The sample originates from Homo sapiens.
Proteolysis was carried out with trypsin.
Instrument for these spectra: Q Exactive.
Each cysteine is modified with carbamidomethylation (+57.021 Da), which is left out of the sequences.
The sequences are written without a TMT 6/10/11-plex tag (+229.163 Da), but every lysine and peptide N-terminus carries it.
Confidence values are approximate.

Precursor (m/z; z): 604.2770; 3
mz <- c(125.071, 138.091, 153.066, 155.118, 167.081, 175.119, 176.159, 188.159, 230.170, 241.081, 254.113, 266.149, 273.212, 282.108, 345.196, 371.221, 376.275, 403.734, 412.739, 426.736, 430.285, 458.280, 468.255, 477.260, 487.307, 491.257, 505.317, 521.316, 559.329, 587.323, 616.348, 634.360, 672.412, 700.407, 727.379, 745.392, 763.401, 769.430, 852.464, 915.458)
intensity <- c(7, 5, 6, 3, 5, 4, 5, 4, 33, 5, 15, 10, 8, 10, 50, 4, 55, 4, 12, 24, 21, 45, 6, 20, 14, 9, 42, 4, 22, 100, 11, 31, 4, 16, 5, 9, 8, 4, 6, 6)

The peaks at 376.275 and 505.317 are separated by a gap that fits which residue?
The step is 129.042; glutamate (E) has residue mass 129.043 and matches it.

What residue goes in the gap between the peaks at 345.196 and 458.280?
Observed difference: 113.084. Matching residue: leucine or isoleucine (L/I). Residue mass: 113.084.

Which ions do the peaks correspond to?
{"y(1)+ +K": 376.28, "y(2)+ +E": 505.32, "y(3)+ +E": 634.36, "y(4)+ +E": 763.40, "b(1)+ +D": 345.20, "b(2)+ +I": 458.28, "b(3)+ +E": 587.32, "b(4)+ +I": 700.41, "y(2)-H2O+": 487.31, "y(3)-H2O+": 616.35, "y(4)-H2O+": 745.39, "b(5)-H3PO4+": 769.43, "a(2)+": 430.29, "a(3)+": 559.33, "a(4)+": 672.41, "tag ion": 230.17}

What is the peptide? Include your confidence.
  DIEIS(ph)T(ph)EEEK	99%

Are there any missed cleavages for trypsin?
No.

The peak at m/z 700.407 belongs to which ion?
For m/z 700.407, the assignment is b(4)+: the first 4 residues (DIEI), charge 1+.